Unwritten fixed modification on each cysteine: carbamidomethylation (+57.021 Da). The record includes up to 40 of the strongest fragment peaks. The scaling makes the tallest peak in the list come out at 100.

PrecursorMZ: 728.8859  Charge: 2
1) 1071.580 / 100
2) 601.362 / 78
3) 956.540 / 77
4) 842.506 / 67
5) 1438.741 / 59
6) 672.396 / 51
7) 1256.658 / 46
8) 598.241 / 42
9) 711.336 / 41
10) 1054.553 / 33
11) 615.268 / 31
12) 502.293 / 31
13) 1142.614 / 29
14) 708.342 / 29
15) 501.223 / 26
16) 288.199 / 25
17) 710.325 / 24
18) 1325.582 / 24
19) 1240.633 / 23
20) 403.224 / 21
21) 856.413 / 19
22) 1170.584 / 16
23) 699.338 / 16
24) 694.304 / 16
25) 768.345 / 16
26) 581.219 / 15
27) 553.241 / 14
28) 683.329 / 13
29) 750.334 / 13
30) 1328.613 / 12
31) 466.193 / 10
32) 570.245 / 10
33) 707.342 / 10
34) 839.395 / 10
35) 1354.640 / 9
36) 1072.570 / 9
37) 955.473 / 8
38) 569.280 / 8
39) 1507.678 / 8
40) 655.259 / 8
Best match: LSNADNLGAVVDLR
Confidence: fairly high
Precursor mass error: -7.5 ppm
Share of listed intensity explained: 69%
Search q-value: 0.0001
Organism: Periconia digitata
Annotation: 1071.58 = y10 | 601.36 = y5 | 956.54 = y9 | 842.51 = y8 | 672.40 = y6 | 1256.66 = y12 | 598.24 = b6-NH3 | 711.34 = b7-NH3 | 1054.55 = b11 | 615.27 = b6 | 502.29 = y4 | 1142.61 = y11 | 501.22 = b5 | 288.20 = y2 | 403.22 = y3 | 856.41 = b9 | 768.35 = b8-NH3 | 839.40 = b9-NH3 | 955.47 = b10

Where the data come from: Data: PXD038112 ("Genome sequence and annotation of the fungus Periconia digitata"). Sample: Periconia digitata. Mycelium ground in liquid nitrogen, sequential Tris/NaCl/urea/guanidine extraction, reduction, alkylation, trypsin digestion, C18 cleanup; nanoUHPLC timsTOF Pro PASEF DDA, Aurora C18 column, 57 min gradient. Recorded for this sample: strain: Y3 (CNCM I-4278); material: mycelium. The protease used was trypsin. Acquired on timsTOF Pro.